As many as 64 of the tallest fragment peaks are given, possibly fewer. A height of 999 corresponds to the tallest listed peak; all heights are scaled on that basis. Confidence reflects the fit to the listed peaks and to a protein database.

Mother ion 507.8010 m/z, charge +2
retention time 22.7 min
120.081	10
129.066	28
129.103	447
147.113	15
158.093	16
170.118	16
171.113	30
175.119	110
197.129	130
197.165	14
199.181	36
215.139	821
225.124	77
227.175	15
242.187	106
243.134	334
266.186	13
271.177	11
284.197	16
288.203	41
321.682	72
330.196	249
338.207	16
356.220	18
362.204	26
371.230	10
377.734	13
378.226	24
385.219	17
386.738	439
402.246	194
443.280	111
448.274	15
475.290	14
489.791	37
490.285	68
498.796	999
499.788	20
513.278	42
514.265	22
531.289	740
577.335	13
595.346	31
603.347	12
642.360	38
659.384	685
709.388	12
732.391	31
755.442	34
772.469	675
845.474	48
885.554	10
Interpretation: EILKENLR (prob. 99%)
Modifications: none
Calculated mass: 1013.5869 Da
Share of listed intensity explained: 86%
Precursor neutral mass: 1013.587 Da
Residues the ladder does not order: none
Assigned peaks: 158.093 -> y1-NH3, 175.119 -> y1, 199.181 -> internal IL-CO, 215.139 -> a2, 225.124 -> b2-H2O, 227.175 -> internal IL, 242.187 -> internal LK, 243.134 -> b2, 271.177 -> y2-NH3, 288.203 -> y2, 321.682 -> y5-NH3++, 330.196 -> y5++, 338.207 -> b3-H2O, 356.220 -> b3, 371.230 -> internal LKE, 377.734 -> y6-H2O++, 378.226 -> y6-NH3++, 385.219 -> y3-NH3, 386.738 -> y6++, 402.246 -> y3, 443.280 -> y7++, 498.796 -> parent-H2O++, 513.278 -> y4-H2O, 514.265 -> y4-NH3, 531.289 -> y4, 595.346 -> b5-H2O, 642.360 -> y5-NH3, 659.384 -> y5, 709.388 -> b6-H2O, 755.442 -> y6-NH3, 772.469 -> y6, 885.554 -> y7

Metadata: Conditions of this sample: run type: standard. Fragmented by HCD. The sample consists of synthetic peptides.